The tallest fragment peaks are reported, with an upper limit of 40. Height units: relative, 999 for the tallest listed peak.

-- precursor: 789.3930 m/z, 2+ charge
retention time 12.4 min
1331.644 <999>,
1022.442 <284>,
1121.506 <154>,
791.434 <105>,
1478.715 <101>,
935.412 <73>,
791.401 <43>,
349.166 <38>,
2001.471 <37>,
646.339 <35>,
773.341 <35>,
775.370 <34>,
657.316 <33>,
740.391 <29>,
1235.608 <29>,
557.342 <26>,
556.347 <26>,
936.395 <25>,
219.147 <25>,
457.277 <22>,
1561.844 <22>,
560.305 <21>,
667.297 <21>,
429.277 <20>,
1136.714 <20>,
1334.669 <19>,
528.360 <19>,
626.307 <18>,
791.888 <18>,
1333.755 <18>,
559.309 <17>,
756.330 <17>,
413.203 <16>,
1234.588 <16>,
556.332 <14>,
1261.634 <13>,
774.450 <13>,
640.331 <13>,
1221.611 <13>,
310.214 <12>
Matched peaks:
219.147 a2
349.166 y3
413.203 PLSD internal
457.277 b4
556.347 b5
559.309 y5
646.339 y6
657.316 y12-H2O^2+
775.370 y7
935.412 y8
1022.442 y9
1121.506 y10
1234.588 y11
1331.644 y12
1478.715 y13
Ranked matches:
1) VFPLVSC(cam)ESPLSDK, confident, 99%
Mods: carbamidomethylation on C7 | Precursor mass error: -5.9 ppm | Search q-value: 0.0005 | Precursor neutral mass: 1576.771 Da | Order taken from the database: P10-L11, S12-K14

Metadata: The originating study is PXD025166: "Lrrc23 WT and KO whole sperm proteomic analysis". Species of origin: Mus musculus. Sample details: material: sperm; genotype: wild type; extract: urea lysate, trypsin digest. The sample was digested using trypsin. The measurements were made on timsTOF Pro.